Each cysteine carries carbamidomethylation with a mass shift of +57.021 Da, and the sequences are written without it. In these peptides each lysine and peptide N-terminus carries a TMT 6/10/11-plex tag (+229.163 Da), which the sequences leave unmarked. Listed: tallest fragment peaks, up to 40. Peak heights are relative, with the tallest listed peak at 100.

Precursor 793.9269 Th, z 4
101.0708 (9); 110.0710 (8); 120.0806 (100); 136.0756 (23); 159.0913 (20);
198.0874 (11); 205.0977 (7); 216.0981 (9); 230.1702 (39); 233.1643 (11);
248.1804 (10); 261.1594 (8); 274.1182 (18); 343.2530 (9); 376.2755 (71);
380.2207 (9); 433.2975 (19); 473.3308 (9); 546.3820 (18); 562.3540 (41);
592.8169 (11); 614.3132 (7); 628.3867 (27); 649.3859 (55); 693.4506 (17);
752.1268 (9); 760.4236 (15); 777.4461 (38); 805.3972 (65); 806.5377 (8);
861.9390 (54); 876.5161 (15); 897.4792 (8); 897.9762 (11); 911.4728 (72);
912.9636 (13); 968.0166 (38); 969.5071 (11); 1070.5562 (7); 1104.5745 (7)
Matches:
#1 ILGDMRPGDYFDLVLFGSAVQSWK, probability 99%
Modifications: only the fixed ones
Molecular formula: C142[13C]8H228N32[15N]2O39S
Calculated mass: 3171.6833 Da
Explained intensity: 83%
Backbone bonds with an ion: 12 of 23
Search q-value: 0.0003
Protein match: Inter-alpha-trypsin inhibitor heavy chain H1 (ITIH1, Q0VCM5)
Protein's organism: Bos taurus
Peaks accounted for: imm Q = 101.0708; imm F = 120.0806; imm Y = 136.0756; imm W = 159.0913; internal QS-H2O = 198.0874; internal FG = 205.0977; internal QS = 216.0981; whole tag = 230.1702; internal LF-CO = 233.1643; internal LF = 261.1594; internal SW = 274.1182; b_1 = 343.2530; y_1 = 376.2755; y_4-H2O 2+ = 380.2207; y_2 = 562.3540; b_9 2+ = 592.8169; b_4 = 628.3867; y_3 = 649.3859; y_4-NH3 = 760.4236; y_4 = 777.4461; b_12 2+ = 805.3972; b_13 2+ = 861.9390; y_5 = 876.5161; b_14 2+ = 911.4728; b_15 2+ = 968.0166; b_18-H2O 2+ = 1104.5745

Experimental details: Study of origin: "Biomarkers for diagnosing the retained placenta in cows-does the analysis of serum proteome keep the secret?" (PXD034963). Biological source: Bos taurus. The study asked whether the serum proteome of dairy cows reveals biomarkers of retained placenta. Serum collected 12-24 h after calving from 9 cows with retained placenta and 6 with physiologic puerperium was compared by TMT-labelled LC-MS/MS, with each run holding five samples plus a pooled internal standard. Enzyme: trypsin. Analysis was carried out on Q Exactive.